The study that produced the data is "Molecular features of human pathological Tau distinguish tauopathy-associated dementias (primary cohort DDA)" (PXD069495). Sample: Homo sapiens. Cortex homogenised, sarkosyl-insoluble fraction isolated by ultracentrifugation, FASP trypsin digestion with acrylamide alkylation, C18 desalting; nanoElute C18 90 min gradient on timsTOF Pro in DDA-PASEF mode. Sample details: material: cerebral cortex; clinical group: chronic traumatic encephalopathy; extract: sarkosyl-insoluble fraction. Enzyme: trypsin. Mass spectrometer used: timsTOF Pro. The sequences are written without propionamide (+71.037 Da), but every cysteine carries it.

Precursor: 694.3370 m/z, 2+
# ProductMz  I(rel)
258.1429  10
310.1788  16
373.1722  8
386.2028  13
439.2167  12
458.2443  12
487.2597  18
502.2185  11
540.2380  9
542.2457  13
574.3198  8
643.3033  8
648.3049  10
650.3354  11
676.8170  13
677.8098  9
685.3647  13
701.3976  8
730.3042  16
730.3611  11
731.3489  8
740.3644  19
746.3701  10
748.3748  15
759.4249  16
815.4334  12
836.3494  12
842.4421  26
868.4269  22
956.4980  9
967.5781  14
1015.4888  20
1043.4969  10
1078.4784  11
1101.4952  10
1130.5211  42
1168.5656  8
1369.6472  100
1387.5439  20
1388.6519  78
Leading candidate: EKDFQGMLEYK - secure, 99%
Modifications: none; Elemental formula: C62H94N14O20S; Monoisotopic mass: 1386.6490 Da; Mass error: +7.6 ppm; Intensity explained: 26%; Protein match: Unconventional myosin-Va (MYO5A, Q9Y4I1); Species: Homo sapiens; Neutral mass: 1386.659 Da; Residues whose order the peaks leave open: E1-K2, G6-M7, Y10-K11
Fragment assignments: y9 = 1130.5211 | y7 = 868.4269 | y8 = 1015.4888 | y6 = 740.3644 | y2 = 310.1788 | y3 = 439.2167 | b7 = 836.3494 | b9 = 1078.4784 | b2 = 258.1429 | b5 = 648.3049 | b3 = 373.1722